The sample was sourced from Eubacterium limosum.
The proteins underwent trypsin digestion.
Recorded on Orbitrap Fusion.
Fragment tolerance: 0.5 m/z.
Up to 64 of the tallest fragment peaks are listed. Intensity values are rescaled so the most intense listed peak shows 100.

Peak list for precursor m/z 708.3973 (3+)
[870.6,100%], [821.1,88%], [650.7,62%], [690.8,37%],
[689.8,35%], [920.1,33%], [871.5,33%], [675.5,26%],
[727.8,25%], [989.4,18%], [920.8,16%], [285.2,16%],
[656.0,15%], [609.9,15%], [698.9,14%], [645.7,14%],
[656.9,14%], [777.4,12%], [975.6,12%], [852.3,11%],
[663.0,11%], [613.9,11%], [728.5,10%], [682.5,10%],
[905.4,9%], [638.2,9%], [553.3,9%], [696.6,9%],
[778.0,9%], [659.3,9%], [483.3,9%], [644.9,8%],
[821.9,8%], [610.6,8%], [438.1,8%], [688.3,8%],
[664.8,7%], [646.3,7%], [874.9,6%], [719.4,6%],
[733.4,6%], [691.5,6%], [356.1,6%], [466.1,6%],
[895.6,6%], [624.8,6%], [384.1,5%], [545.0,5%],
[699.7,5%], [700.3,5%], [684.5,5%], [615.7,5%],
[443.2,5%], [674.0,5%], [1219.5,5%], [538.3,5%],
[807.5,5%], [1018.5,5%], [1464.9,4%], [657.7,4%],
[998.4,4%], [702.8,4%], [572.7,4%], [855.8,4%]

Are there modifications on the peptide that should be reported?
Nope.

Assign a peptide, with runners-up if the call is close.
VGQVVSVHVIPRPHQDVEK (very strong)

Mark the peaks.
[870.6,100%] [y15++], [821.1,88%] [y14++], [650.7,62%] [?], [690.8,37%] [?],
[689.8,35%] [?], [920.1,33%] [y16++], [871.5,33%] [?], [675.5,26%] [y18+++],
[727.8,25%] [y12++], [989.4,18%] [b18++], [920.8,16%] [?], [285.2,16%] [b3],
[656.0,15%] [?], [609.9,15%] [y10++], [698.9,14%] [?], [645.7,14%] [?],
[656.9,14%] [?], [777.4,12%] [y13++], [975.6,12%] [?], [852.3,11%] [y7],
[663.0,11%] [?], [613.9,11%] [y16+++], [728.5,10%] [?], [682.5,10%] [?],
[905.4,9%] [b9], [638.2,9%] [?], [553.3,9%] [y9++ or b6-NH3], [696.6,9%] [?],
[778.0,9%] [?], [659.3,9%] [y11++], [483.3,9%] [b5], [644.9,8%] [?],
[821.9,8%] [?], [610.6,8%] [?], [438.1,8%] [?], [688.3,8%] [?],
[664.8,7%] [?], [646.3,7%] [?], [874.9,6%] [b16++], [719.4,6%] [?],
[733.4,6%] [?], [691.5,6%] [?], [356.1,6%] [a4], [466.1,6%] [b5-NH3],
[895.6,6%] [?], [624.8,6%] [?], [384.1,5%] [b4], [545.0,5%] [?],
[699.7,5%] [?], [700.3,5%] [?], [684.5,5%] [?], [615.7,5%] [?],
[443.2,5%] [?], [674.0,5%] [?], [1219.5,5%] [?], [538.3,5%] [?],
[807.5,5%] [?], [1018.5,5%] [b10], [1464.9,4%] [?], [657.7,4%] [?],
[998.4,4%] [?], [702.8,4%] [?], [572.7,4%] [?], [855.8,4%] [?]

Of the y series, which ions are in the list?
y7, y10, y11, y12, y13, y14, y15, y16 and y18.